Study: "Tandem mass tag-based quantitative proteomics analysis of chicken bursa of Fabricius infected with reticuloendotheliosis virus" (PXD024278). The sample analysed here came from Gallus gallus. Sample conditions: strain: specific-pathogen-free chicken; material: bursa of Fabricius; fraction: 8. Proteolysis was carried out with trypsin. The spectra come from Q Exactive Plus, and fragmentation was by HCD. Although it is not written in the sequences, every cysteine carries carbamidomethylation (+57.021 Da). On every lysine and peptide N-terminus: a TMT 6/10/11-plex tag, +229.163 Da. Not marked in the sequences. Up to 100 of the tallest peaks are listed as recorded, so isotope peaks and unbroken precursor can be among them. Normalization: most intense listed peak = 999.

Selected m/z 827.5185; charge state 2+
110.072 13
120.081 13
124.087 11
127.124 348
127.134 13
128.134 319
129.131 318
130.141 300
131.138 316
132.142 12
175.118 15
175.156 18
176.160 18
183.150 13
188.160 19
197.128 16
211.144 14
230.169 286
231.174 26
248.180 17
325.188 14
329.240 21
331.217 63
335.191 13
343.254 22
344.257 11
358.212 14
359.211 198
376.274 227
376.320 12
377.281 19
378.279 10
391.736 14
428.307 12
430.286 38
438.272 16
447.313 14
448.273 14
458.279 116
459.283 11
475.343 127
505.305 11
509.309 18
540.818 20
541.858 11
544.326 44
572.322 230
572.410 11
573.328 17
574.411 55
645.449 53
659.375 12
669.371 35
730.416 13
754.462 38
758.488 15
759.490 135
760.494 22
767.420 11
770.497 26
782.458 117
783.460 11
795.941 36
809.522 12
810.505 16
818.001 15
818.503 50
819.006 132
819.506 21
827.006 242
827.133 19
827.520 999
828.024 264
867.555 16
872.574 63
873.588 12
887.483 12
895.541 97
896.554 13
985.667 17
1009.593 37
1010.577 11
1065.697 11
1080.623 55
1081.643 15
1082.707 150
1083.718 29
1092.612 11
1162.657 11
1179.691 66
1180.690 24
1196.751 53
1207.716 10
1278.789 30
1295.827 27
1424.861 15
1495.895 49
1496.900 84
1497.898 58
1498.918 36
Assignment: EVNPLINAVVK - confident
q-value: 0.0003 | Stretches of unproven order: none
Marked peaks: 127.124 [reporter ion] | 127.134 [reporter ion] | 128.134 [reporter ion] | 129.131 [reporter ion] | 130.141 [reporter ion] | 131.138 [reporter ion] | 132.142 [reporter ion iso1] | 183.150 [PL-CO internal] | 211.144 [PL internal] | 230.169 [intact tag] | 231.174 [intact tag iso1] | 325.188 [NPL internal] | 331.217 [a1] | 359.211 [b1] | 376.274 [y1] | 377.281 [y1 iso1] | 430.286 [a2] | 438.272 [NPLI internal] | 458.279 [b2] | 459.283 [b2 iso1] | 475.343 [y2] | 509.309 [PLINA internal] | 541.858 [y8²⁺] | 544.326 [a3] | 572.322 [b3] | 573.328 [b3 iso1] | 574.411 [y3] | 645.449 [y4] | 669.371 [b4] | 754.462 [a5] | 759.490 [y5] | 760.494 [y5 iso1] | 782.458 [b5] | 783.460 [b5 iso1] | 818.503 [parent-H2O²⁺] | 819.006 [parent-NH3²⁺] | 819.506 [parent-NH3²⁺ iso1] | 827.520 [parent²⁺] | 828.024 [parent²⁺ iso1] | 872.574 [y6] | 895.541 [b6] | 1009.593 [b7] | 1080.623 [b8] | 1082.707 [y8] | 1083.718 [y8 iso1] | 1162.657 [b9-NH3] | 1179.691 [b9] | 1180.690 [b9 iso1] | 1196.751 [y9] | 1278.789 [y10-NH3] | 1295.827 [y10]